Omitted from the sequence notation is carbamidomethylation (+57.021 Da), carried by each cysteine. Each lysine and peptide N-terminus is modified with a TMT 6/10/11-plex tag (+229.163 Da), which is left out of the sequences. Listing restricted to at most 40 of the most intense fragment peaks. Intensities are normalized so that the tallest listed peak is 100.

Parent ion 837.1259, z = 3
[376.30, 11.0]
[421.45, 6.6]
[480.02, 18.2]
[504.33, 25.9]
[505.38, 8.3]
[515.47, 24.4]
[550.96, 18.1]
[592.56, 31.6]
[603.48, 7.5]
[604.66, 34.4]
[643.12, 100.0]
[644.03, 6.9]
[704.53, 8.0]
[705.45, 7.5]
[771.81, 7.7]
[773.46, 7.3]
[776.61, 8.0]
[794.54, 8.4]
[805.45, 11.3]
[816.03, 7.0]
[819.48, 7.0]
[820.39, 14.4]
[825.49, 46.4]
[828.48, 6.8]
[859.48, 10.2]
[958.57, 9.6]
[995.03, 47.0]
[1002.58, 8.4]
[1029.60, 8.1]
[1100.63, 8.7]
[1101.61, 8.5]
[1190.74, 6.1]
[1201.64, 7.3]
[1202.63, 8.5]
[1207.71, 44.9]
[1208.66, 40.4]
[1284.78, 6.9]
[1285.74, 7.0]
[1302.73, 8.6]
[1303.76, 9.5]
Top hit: VASVDSAVAATTPTSM[Oxidation]ATVQK
Confidence: 0.99
Not ruled out: -
Elemental formula: C101[13C]8H187N25[15N]2O37S | Bond coverage: 11 of 20 | Source protein: Protein CUSTOS (CUSTOS, Q96C57) | Protein positions: 200-220 | Protein's organism: Homo sapiens | Order not shown by the fragments: V1-A7, P13-S15, M16-A17
Peak labels:
643.12 b12-H2O²⁺
825.49 y14²⁺
1207.71 y9
1208.66 y9 isotope
604.66 y9²⁺
592.56 b11-H2O²⁺
504.33 y2
515.47 b9²⁺
480.02 b8²⁺
550.96 b10²⁺
376.30 y1
859.48 b7
958.57 b8
1100.63 b10
1302.73 b12
794.54 b15²⁺
505.38 y2 isotope
1029.60 b9
704.53 y4
776.61 y13²⁺
603.48 y3
1201.64 b11
1284.78 b12-H2O
1190.74 y9-NH3

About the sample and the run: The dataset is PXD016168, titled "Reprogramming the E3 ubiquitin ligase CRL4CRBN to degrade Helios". The sample analysed here came from Homo sapiens. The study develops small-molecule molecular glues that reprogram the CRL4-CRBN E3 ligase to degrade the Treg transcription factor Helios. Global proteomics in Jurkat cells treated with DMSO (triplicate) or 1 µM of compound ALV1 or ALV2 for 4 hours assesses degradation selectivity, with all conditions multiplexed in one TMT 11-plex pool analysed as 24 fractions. The sample: run type: fraction series; strain: Jurkat; material: cells; health: T-cell acute lymphoblastic leukemia cell line; time: 4 hours; tmt channels: vehicle (DMSO) x3, ALV1 1 µM, ALV2 1 µM; fraction: 7. Protease: trypsin. The mass spectrometer used was Orbitrap Fusion Lumos, with CID as the fragmentation method. Fragment m/z values are accurate only to about 0.5.